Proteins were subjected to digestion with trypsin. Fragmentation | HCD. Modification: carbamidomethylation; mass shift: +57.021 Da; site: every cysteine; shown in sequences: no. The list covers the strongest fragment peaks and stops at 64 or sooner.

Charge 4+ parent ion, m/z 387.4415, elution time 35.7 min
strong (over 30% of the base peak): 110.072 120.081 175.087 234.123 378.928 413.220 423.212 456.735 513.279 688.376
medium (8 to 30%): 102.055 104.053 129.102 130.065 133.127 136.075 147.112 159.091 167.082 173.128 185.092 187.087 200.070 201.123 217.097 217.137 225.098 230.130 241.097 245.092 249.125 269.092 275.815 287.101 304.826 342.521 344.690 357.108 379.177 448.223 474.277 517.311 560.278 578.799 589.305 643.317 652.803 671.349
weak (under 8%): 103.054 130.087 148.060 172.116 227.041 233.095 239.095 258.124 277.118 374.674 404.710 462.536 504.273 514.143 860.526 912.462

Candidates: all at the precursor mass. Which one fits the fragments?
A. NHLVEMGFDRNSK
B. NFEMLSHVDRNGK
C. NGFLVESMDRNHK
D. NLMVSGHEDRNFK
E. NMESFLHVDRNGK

Option B. Matched b and y fragment ions: 1 for A, 15 for B, 1 for C, 1 for D and 8 for E.

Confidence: 99%
Fragment annotation: {"120.08": "Imm-F", "456.74": "y8 2+", "513.28": "y9 2+", "413.22": "y7 2+", "110.07": "Imm-H", "234.12": "a2", "688.38": "y6", "104.05": "Imm-M", "589.31": "y5", "342.52": "y9 3+", "225.10": "int SH", "578.80": "y10 2+", "344.69": "y6 2+", "129.10": "y1-H2O", "102.06": "Imm-E", "245.09": "b2-NH3", "249.13": "int FE-CO", "173.13": "int LS-CO", "304.83": "y8 3+", "643.32": "y11 2+", "448.22": "y8-NH3 2+", "147.11": "y1", "474.28": "y4", "201.12": "int LS", "671.35": "y6-NH3", "275.82": "y7 3+", "230.13": "y6 3+", "504.27": "y9-H2O 2+", "277.12": "int FE", "130.09": "y1-NH3", "404.71": "y7-NH3 2+", "912.46": "y8"}